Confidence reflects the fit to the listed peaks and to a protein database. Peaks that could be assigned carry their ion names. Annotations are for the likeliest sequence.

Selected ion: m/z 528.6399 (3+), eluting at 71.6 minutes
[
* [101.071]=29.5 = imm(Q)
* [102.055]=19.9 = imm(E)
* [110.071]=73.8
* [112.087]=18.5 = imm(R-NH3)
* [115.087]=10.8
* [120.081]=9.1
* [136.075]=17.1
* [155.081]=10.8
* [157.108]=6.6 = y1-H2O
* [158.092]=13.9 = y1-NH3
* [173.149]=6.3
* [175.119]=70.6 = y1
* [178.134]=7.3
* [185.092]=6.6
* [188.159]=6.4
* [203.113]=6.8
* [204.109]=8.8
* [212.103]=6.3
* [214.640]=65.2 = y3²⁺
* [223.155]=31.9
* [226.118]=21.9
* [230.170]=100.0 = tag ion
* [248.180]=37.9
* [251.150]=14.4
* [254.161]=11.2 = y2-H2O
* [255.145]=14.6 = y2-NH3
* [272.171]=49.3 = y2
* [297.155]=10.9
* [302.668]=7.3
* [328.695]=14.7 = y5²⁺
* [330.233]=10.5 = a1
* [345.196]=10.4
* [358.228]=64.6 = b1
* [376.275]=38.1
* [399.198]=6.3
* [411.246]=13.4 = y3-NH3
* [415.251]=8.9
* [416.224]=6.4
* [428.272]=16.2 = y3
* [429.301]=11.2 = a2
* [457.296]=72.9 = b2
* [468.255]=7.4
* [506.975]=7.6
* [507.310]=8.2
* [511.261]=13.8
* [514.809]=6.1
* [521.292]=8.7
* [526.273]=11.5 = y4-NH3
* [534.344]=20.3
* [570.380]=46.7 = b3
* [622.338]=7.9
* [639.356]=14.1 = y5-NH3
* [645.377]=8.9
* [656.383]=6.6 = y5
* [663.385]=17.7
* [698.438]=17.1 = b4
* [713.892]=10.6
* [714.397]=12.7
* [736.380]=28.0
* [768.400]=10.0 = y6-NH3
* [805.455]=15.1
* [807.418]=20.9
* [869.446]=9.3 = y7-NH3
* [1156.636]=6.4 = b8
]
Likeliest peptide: [TMT6plex]-QVLQTELDRPR (0.99)
Calculated monoisotopic mass: 1582.8994 Da
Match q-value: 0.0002
Protein: Microtubule cross-linking factor 2 (Mtcl2, E1U8D0)
Position in protein: 344-354
Residues the ladder does not order: T5-E6, L7-D8

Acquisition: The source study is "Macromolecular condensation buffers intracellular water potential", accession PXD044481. Sample origin: Mus musculus. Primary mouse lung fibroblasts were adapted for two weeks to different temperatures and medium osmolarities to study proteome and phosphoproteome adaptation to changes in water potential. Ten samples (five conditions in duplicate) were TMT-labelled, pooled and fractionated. Recorded for this sample: material: primary lung fibroblasts; tmt channels: control, hypoosmotic, hyperosmotic, low temperature, high temperature (duplicates) mixed in one run. The digest was prepared with trypsin. Tandem mass spectra were obtained on Q Exactive by means of HCD fragmentation.